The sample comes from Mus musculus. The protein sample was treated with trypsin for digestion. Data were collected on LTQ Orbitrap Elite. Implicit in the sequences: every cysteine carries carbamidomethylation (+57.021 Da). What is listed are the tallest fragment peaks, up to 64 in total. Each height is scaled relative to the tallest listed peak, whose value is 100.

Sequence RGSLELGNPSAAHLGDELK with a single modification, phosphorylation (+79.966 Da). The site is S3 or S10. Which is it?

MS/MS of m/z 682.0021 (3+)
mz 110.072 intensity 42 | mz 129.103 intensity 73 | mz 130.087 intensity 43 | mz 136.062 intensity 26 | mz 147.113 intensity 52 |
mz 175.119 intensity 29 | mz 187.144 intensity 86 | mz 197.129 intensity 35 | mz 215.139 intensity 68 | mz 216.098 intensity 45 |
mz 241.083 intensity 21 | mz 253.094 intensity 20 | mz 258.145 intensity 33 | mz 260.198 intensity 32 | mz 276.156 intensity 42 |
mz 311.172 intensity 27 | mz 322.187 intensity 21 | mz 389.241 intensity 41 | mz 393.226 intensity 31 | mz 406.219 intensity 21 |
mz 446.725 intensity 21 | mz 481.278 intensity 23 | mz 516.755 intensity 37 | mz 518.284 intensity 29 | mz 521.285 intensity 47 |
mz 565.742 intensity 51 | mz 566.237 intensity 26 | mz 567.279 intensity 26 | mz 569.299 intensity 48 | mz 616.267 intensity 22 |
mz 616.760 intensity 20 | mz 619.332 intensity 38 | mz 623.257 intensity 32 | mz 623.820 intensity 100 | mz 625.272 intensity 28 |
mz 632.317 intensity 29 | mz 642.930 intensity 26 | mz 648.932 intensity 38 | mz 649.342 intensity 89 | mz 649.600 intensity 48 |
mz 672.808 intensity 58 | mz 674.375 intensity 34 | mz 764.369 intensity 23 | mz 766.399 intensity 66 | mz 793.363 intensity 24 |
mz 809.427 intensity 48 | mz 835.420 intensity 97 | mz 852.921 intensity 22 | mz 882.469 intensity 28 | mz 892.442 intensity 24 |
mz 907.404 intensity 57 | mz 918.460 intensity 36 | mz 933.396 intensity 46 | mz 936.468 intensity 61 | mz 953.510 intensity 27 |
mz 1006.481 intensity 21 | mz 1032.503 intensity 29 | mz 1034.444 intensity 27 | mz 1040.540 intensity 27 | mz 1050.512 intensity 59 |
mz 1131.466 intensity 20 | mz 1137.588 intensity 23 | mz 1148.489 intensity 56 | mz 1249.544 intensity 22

It is S3, and not S10, that fits y11²⁺ at 569.299, b5 at 623.257 and b8 at 907.404. The answer is S3, corresponding to RGS[+79.9663]LELGNPSAAHLGDELK.

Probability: 0.99
Peak labels:
- Imm-H, 110.072
- y1-H2O, 129.103
- y1-NH3, 130.087
- y1, 147.113
- y2, 260.198
- int AHL, 322.187
- y3, 389.241
- int AAHL, 393.226
- y7²⁺, 406.219
- y11²⁺, 569.299
- b5, 623.257
- p-H3PO4³⁺, 649.342
- y6, 674.375
- b7, 793.363
- b8-H3PO4, 809.427
- y8, 882.469
- b8, 907.404
- y9, 953.510
- y10, 1040.540
- y11, 1137.588